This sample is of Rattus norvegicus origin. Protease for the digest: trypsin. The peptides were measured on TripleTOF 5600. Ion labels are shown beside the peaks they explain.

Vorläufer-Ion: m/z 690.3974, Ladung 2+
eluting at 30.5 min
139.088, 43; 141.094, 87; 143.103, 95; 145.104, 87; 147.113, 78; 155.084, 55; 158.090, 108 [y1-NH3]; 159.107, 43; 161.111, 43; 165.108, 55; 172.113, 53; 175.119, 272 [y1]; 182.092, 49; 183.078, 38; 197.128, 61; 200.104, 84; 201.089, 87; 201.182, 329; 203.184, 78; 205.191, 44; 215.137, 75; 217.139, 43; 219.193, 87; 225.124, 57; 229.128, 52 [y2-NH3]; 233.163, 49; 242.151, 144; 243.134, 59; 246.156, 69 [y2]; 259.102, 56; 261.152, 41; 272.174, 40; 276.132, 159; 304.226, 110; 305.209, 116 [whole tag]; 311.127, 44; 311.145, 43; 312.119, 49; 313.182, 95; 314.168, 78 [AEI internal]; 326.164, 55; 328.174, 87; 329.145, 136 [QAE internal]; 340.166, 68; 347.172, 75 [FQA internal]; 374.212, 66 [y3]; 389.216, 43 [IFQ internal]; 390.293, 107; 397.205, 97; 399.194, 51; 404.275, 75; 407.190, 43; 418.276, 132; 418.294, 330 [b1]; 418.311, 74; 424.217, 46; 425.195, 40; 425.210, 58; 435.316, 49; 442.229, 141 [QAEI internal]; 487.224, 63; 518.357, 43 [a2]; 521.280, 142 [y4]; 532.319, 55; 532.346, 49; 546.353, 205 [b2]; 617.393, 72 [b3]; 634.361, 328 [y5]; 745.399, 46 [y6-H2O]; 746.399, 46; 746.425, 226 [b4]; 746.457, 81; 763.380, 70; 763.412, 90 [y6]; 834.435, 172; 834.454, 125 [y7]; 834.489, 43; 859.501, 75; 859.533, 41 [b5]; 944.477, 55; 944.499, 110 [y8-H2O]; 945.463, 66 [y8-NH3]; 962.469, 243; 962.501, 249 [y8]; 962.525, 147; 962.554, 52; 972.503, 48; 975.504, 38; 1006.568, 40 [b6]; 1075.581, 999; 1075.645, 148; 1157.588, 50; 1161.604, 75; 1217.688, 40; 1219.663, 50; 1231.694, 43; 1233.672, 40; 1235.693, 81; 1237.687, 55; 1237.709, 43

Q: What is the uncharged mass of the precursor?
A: By the relation M = (m/z − 1.00728) × 2, M is 1378.780 Da.

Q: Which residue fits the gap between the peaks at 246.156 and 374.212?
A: The spacing comes out at 128.056. That corresponds to glutamine (Q), residue mass 128.059.

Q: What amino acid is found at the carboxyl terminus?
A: Residue: arginine (R).

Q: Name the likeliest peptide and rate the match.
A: (+304.21)-LQAEIFQAR (prob. 99%)

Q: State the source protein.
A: Apolipoprotein E (Apoe, P02650), residues 262 to 270; it is shared, with other genes numbering 1.

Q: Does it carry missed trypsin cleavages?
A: No missed sites.

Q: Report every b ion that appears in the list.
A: b1, b2, b3, b4, b5 and b6.